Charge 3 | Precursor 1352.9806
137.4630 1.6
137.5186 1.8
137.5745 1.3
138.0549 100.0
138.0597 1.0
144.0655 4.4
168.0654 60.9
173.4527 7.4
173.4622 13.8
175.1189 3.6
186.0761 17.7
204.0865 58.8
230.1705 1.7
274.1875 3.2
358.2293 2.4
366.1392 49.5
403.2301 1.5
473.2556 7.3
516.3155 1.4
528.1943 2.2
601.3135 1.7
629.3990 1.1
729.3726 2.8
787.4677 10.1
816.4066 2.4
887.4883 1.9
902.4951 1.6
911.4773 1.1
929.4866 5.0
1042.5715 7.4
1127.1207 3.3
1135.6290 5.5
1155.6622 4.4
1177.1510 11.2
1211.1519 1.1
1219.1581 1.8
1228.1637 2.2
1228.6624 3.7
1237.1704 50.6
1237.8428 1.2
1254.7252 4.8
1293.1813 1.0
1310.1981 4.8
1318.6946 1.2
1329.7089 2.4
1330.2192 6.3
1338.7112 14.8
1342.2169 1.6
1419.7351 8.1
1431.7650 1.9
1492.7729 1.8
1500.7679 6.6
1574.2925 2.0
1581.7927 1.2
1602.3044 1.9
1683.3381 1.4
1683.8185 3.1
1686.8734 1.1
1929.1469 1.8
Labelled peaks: 175.1189 y1 +R, 274.1875 y2 +V, 403.2301 y3 +E, 516.3155 y4 +L, 629.3990 y5 +I, 787.4677 y7 +SA, 902.4951 y8 +D, 358.2293 b1 +(tmt)-Q, 473.2556 b2 +D, 601.3135 b3 +Q, 729.3726 b4 +Q, 816.4066 b5 +S, 929.4866 b6 +I, 1042.5715 b7 +I, 1155.6622 b8 +L, 1254.7252 b9 +V, 911.4773 b6-H2O, 138.0549 ox HexNAc fragment, 144.0655 ox HexNAc fragment, 168.0654 ox HexNAc-2H2O, 186.0761 ox HexNAc-H2O, 204.0865 ox HexNAc, 366.1392 ox HexHexNAc, 528.1943 ox Hex2HexNAc, 1135.6290 Y0++, 1237.1704 Y1++, 1338.7112 Y2++, 1419.7351 Y3++, 1500.7679 Y4++, 1581.7927 Y5++, 230.1705 whole tag
Leading candidate: (tmt)-QDQQSIILVNDSAILEVR plus an N-glycan near 1785 Da; its composition is open, taking the precursor as the M+2 isotope peak
Confidence: 90%
Observed mass: 4055.920 Da

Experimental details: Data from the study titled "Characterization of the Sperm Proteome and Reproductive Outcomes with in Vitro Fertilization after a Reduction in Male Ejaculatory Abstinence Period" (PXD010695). The sample was obtained from Homo sapiens. Sample details: material: sperm from semen; clinical group: normal. The proteins had been digested by trypsin. Acquisition details: instrument Orbitrap Fusion, fragmentation HCD.